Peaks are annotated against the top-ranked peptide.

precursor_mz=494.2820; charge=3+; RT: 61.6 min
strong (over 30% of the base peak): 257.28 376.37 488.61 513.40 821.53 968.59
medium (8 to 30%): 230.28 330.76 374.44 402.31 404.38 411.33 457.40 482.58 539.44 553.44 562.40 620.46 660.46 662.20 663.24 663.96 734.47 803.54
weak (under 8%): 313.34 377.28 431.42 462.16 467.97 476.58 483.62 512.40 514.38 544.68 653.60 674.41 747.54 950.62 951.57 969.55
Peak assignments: 376.37 y1 +K(tmt), 513.40 y2 +H, 257.28 y2++, 660.46 y3 +F, 330.76 y3++, 747.54 y4 +S, 374.44 y4++, 431.42 y5++ +N, 457.40 b2 +(tmt)-NI, 620.46 b3 +Y, 734.47 b4 +N, 821.53 b5 +S, 411.33 b5++, 968.59 b6 +F, 553.44 b7++ +H, 803.54 b5-H2O, 402.31 b5-H2O++, 950.62 b6-H2O, 488.61 precursor-H2O+++, 377.28 y1 M+1, 514.38 y2 M+1, 969.55 b6 M+1
Proposed peptide: (tmt)-NIYNSFHK(tmt)
How sure: very strong
Other possibilities: none
Mods: a TMT 6/10/11-plex tag on the N-terminus and a TMT 6/10/11-plex tag on K8; Chemical formula: C63[13C]8H107N15[15N]2O17; Calculated monoisotopic mass: 1479.8240 Da; Precursor mass error: +0.1 ppm; Matched intensity: 77%; Bond coverage: 6 of 7; Observed mass: 1479.824 Da; Order not shown by the fragments: N1-I2

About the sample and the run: The biological material was derived from Homo sapiens. The sample: run type: fraction series; strain: Jurkat; material: cells; health: T-cell acute lymphoblastic leukemia cell line; time: 4 hours; tmt channels: vehicle (DMSO) x3, ALV1 1 µM, ALV2 1 µM; fraction: 13. Enzyme used for proteolysis: trypsin. MS/MS on Orbitrap Fusion Lumos, fragmentation by CID. The fragment scans are low resolution (about ±0.5 m/z).